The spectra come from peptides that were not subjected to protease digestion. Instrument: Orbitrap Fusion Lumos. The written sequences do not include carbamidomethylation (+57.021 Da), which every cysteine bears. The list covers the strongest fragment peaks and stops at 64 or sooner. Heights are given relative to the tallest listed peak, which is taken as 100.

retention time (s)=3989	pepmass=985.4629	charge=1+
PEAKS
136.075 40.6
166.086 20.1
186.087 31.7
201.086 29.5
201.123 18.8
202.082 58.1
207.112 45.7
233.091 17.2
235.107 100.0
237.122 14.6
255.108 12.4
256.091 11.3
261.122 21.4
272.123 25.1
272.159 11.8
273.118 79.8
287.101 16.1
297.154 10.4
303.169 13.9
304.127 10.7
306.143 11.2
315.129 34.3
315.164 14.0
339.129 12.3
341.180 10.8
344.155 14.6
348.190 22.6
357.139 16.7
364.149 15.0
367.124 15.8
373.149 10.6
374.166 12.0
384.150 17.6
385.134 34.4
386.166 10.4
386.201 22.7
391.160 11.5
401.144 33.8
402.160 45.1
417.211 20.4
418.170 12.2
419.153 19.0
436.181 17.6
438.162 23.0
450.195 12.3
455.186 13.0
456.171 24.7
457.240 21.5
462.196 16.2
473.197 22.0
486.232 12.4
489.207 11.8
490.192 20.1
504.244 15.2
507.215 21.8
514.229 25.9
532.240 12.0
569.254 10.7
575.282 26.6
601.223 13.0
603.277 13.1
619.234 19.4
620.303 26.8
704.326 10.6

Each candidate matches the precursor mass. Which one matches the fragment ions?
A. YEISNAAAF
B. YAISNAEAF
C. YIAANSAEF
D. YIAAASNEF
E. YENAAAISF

The peptide is YAISNAEAF (B). Match counts for b and y ions: 2 for A, 5 for B, 3 for C, 2 for D and 1 for E.

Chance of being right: 0.99
What each peak is: imm. Y at 136.075, y(1) at 166.086, a(2) at 207.112, b(2) at 235.107, y(2) at 237.122, internal-SNA-H2O at 255.108, internal-AEA at 272.123, internal-AIS at 272.159, internal-SNA at 273.118, internal-ISN-H2O at 297.154, internal-NAE at 315.129, internal-ISN at 315.164, b(3) at 348.190, internal-NAEA at 386.166, internal-AISN at 386.201, internal-SNAE at 402.160, b(4)-H2O at 417.211, b(5)-NH3 at 532.240, b(6)-NH3 at 603.277, b(6) at 620.303